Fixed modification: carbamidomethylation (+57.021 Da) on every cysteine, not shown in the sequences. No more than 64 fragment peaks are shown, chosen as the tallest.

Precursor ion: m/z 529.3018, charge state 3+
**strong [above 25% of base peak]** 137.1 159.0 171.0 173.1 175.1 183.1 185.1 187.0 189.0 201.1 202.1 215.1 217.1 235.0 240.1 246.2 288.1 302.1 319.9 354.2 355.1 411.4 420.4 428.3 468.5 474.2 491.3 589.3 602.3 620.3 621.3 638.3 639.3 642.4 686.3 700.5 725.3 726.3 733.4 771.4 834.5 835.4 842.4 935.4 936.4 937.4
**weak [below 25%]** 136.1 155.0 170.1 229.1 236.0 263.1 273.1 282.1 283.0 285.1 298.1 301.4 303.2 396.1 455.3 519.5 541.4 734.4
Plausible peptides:
1) WDK[Label:13C(6)15N(2)]NSLTLEAVK[Label:13C(6)15N(2)]R[Label:13C(6)15N(4)], probability 99%
Mods: a heavy SILAC label on K3, a heavy SILAC label on K12 and a heavy SILAC label on R13
Chemical formula: C51[13C]18H114N12[15N]8O21
Explained intensity: 26%
Cleavages seen: 9 of 12
Protein: Phosphopentomutase (PGM2, Q96G03)
Species: Homo sapiens
Order taken from the database: K3-S5, V11-K12
Fragment assignments: {"imm W": 159.0, "y1+": 185.1, "y4++": 246.2, "b2+": 302.1, "y3+": 420.4, "y8++": 474.2, "y4+": 491.3, "y5+": 620.3, "y5+ isotope": 621.3, "y12++": 700.5, "y6+": 733.4, "y7+": 834.5}

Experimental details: Material from Homo sapiens was analysed. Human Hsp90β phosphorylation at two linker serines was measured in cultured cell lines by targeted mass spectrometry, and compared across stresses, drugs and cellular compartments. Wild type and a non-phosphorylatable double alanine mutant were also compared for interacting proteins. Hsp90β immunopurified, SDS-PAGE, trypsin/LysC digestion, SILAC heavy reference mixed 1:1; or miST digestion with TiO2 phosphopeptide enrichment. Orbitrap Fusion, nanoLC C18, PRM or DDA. Tandem mass spectra were obtained on Orbitrap Fusion. Expect fragment mass errors of up to 0.5 m/z.